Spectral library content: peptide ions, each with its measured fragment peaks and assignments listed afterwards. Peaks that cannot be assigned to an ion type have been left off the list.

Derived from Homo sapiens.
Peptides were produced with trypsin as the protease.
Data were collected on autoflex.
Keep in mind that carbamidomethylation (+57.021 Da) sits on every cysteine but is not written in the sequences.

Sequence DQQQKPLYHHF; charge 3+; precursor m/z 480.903
	m/z: 813.399; Int: 100 = y6
	m/z: 716.350; Int: 72 = y5
	m/z: 654.834; Int: 11 = y10-NH3^2+
	m/z: 648.322; Int: 48 = PLYHH internal
	m/z: 603.259; Int: 71 = y4
	m/z: 590.797; Int: 20 = y9-NH3^2+
	m/z: 526.764; Int: 27 = y8-NH3^2+
	m/z: 511.262; Int: 21 = PLYH internal
	m/z: 483.183; Int: 12 = b4-NH3
	m/z: 440.201; Int: 32 = y3
	m/z: 372.150; Int: 25 = b3
	m/z: 306.144; Int: 12 = b5-NH3^2+
	m/z: 303.146; Int: 41 = y2
Match confidence: 0.99

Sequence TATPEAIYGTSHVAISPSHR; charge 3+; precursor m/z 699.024
	m/z: 961.986; Int: 18 = y18^2+
	m/z: 911.964; Int: 100 = y17^2+ 13C
	m/z: 911.461; Int: 79 = y17^2+
	m/z: 866.484; Int: 14 = y8
	m/z: 862.936; Int: 13 = y16^2+
	m/z: 829.407; Int: 37 = b8-H2O
	m/z: 798.427; Int: 10 = y15^2+
	m/z: 767.413; Int: 75 = y7
	m/z: 762.894; Int: 15 = y14^2+
	m/z: 706.355; Int: 57 = y13^2+
	m/z: 641.658; Int: 40 = y18^3+
	m/z: 624.819; Int: 16 = y12^2+
	m/z: 615.815; Int: 16 = y12-H2O^2+
	m/z: 607.978; Int: 41 = y17^3+
	m/z: 583.295; Int: 15 = y5
	m/z: 545.788; Int: 9 = y10^2+
	m/z: 496.270; Int: 9 = y4
	m/z: 399.186; Int: 10 = ATPE internal
	m/z: 382.178; Int: 8 = y3-NH3
	m/z: 312.180; Int: 8 = y2
Match confidence: 0.99